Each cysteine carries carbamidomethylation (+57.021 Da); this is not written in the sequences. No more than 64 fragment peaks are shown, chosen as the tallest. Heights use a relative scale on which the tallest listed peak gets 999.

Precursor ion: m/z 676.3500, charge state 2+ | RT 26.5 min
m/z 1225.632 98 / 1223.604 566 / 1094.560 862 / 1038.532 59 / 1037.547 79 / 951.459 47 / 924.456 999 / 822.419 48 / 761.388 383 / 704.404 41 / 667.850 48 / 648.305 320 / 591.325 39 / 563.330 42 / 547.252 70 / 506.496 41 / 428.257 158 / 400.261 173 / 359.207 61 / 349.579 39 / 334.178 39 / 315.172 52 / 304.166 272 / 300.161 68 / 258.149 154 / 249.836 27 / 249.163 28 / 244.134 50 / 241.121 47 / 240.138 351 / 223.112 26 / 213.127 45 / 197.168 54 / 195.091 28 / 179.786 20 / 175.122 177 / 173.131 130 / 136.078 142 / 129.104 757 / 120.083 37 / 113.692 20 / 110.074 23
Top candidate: KEGIYITNEER (99%)
Mods: none | Elemental formula: C58H94N16O21 | Calculated monoisotopic mass: 1350.6779 Da | Error: +5.5 ppm | Intensity explained: 75% | Backbone bonds with an ion: 9 of 10 | Source protein: T-cell surface protein tactile (CD96, P40200) | Organism: Homo sapiens | Observed mass: 1350.685 Da | Residues whose order the peaks leave open: N8-E9
Peak assignments: 136.078 imm Y; 175.122 y1; 240.138 b2-H2O; 241.121 b2-NH3; 258.149 b2; 300.161 int. EGI; 304.166 y2; 315.172 b3; 400.261 a4; 428.257 b4; 547.252 y4; 563.330 a5; 591.325 b5; 648.305 y5; 667.850 precursor-NH3++; 704.404 b6; 761.388 y6; 924.456 y7; 1037.547 y8; 1094.560 y9; 1223.604 y10

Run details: Sample organism: Homo sapiens. Acquired with HCD fragmentation.